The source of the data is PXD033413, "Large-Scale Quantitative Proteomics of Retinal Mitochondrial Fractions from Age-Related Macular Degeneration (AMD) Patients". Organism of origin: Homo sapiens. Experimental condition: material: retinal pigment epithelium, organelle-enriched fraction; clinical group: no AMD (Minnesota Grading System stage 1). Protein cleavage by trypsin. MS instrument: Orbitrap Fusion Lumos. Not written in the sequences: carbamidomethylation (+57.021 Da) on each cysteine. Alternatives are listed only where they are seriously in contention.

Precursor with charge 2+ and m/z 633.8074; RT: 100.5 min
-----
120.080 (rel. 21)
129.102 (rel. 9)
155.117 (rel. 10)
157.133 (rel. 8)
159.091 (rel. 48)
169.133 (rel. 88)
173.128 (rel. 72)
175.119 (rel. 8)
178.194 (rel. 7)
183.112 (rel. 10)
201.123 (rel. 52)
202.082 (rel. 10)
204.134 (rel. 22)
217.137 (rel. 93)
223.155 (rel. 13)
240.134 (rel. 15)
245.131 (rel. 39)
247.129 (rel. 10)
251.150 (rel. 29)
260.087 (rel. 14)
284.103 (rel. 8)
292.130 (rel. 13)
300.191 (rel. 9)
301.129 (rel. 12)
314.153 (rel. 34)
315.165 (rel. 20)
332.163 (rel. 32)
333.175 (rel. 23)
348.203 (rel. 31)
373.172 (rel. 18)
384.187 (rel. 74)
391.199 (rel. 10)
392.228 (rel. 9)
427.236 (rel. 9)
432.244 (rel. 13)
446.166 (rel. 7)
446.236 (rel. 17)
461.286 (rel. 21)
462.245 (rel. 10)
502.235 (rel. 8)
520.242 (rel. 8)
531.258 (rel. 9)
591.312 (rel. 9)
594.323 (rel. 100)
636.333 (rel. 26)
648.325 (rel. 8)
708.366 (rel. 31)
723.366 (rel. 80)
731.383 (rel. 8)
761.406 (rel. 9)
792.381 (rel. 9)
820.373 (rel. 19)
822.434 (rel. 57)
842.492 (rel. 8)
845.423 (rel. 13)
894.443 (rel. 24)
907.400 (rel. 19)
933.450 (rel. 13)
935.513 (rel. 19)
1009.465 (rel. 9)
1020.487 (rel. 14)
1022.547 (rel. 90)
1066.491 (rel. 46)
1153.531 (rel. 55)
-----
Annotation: 247.129 y2 +ID | 384.187 y3 +H | 594.323 y5 +PL | 708.366 y6 +N | 894.443 y7 +W | 1009.465 y8 +D | 1066.491 y9 +G | 1153.531 y10 +S | 201.123 b2 +LS | 373.172 b4 +GD | 1020.487 b9 | 183.112 b2-H2O | 240.134 b3-H2O | 502.235 b9-NH3^2+ | 173.128 a2 | 260.087 internal-SGD | 348.203 internal-PLH | 446.166 internal-SGDW | 461.286 internal-PLHI | 462.245 internal-NPLH | 159.091 Imm-W
Candidate peptides:
* LSGDWNPLHID	99%
Theoretical neutral mass: 1265.6041 Da
Precursor mass error: -3.0 ppm
Explained intensity: 41%
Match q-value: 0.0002
Source protein: Peroxisomal multifunctional enzyme type 2 (HSD17B4, P51659)
Protein positions: 507-517
Cleavage: one end was not made by the enzyme
Order not shown by the fragments: P7-L8, I10-D11